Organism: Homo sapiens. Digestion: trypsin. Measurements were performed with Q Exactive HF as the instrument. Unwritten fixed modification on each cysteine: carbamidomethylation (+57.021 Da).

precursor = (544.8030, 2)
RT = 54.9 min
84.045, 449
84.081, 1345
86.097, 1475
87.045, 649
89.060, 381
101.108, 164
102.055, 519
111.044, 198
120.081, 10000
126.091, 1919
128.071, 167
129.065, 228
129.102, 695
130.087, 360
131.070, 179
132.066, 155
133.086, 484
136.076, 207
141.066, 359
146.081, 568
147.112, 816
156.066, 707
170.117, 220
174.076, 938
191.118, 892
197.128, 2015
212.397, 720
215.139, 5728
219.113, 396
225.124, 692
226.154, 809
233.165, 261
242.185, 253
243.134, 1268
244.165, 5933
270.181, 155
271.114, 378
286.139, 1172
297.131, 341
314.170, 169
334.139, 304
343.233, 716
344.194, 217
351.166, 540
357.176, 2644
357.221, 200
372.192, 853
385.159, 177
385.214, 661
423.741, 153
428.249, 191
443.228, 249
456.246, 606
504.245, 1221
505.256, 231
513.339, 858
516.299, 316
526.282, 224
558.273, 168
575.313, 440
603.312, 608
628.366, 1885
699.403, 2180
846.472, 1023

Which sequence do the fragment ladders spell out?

Since the precursor at m/z 544.8030 has charge 2+, its neutral mass is 1087.591 Da.

Stepping through the y ions from the C-terminus, beginning from water plus a proton (19.018):
y1 147.112: +128.094 = K
y2 244.165: +97.053 = P
y3 343.233: +99.068 = V
y? 513.339: +170.106 = a gap that may be A + V, or G + L/I (this step gives no order)
y? 628.366: +115.027 = D
y? 699.403: +71.037 = A
y? 846.472: +147.069 = F
Beyond the last y ion, up to the whole peptide (MH+): 242.13 = a gap that may be E + L/I, or K + N (this step gives no order)

Partial sequence: {242.13}FAD{170.106}VPK.

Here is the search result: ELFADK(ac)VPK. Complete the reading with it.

242.13 Da is EL, whose residues add up to 242.127.
170.106 Da is K(ac), whose residues add up to 170.106.
Its calculated mass is 1087.591 Da, and the precursor gives 1087.591.

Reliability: 99%
Assigned peaks: 147.11 y1 | 244.17 y2 | 343.23 y3 | 513.34 y4 | 628.37 y5 | 699.40 y6 | 846.47 y7 | 423.74 y7++ | 243.13 b2 | 129.10 y1-H2O | 130.09 y1-NH3 | 226.15 y2-H2O | 225.12 b2-H2O | 372.19 b3-H2O | 443.23 b4-H2O | 102.06 a1 | 215.14 a2 | 191.12 internal FA-CO | 197.13 internal VP | 219.11 internal FA | 242.19 internal K(ac)V-CO | 270.18 internal K(ac)V | 286.14 internal DK(ac) | 334.14 internal FAD | 357.18 internal ADK(ac) | 456.25 internal ADK(ac)V | 504.25 internal FADK(ac) | 84.05 imm(E-H2O) | 84.08 imm(K-NH3) | 86.10 imm(L/I) | 101.11 imm(K) | 120.08 imm(F) | 126.09 imm(K(ac)-NH3)